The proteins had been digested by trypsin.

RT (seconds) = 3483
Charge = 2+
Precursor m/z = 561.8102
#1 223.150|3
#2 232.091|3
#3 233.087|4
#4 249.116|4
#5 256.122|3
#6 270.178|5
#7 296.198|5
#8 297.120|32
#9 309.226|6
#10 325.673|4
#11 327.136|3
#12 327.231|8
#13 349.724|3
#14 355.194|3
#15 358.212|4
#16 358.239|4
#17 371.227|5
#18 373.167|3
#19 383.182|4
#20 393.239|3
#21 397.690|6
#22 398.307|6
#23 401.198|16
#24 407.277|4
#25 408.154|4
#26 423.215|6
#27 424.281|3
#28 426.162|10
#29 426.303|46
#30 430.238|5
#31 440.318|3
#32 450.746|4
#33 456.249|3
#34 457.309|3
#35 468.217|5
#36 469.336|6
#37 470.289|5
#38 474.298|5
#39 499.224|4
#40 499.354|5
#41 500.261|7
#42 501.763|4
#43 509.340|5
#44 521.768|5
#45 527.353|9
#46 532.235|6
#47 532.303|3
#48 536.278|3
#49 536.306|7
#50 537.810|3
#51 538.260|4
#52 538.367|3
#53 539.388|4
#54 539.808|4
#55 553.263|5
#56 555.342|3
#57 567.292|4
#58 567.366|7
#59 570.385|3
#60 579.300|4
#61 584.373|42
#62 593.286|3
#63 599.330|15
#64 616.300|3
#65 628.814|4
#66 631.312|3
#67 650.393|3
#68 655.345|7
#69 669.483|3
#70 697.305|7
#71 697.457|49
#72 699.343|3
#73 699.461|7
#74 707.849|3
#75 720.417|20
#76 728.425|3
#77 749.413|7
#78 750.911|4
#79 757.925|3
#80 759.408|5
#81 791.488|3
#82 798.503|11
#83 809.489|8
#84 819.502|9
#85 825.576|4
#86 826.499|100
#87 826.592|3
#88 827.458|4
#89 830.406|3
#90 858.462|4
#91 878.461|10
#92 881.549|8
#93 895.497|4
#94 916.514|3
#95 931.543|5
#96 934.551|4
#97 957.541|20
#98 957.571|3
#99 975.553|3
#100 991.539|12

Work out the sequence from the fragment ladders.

The precursor at m/z 561.8102, charge 2+, has a neutral mass of 1121.606 Da.

We read the b series from the N-terminus, starting from a proton (1.007):
b? 426.303: +425.296 = residues not identified by this step
b? 527.353: +101.050 = T
b? 584.373: +57.020 = G
b? 697.457: +113.084 = L/I
b? 826.499: +129.042 = E
b? 957.541: +131.042 = M
Step from the final b ion to the whole peptide (MH+ - H2O): 147.06 = F

These steps get as far as <gap 425.296>TGLEMF, leaving the gaps open. L stands for leucine or isoleucine, which have the same mass.

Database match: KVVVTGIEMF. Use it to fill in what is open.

425.296 = KVVV (calculated 425.300)
The peptide's calculated mass is 1121.615 Da.

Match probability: 0.99
Peak labels:
b3-H2O	309.226
int. VTGI	371.227
a4	398.307
int. TGIE	401.198
y3-H2O	408.154
y3	426.162
b4	426.303
a5	499.354
b5-H2O	509.340
b5	527.353
b6	584.373
b7	697.457
a8	798.503
b8	826.499
b9	957.541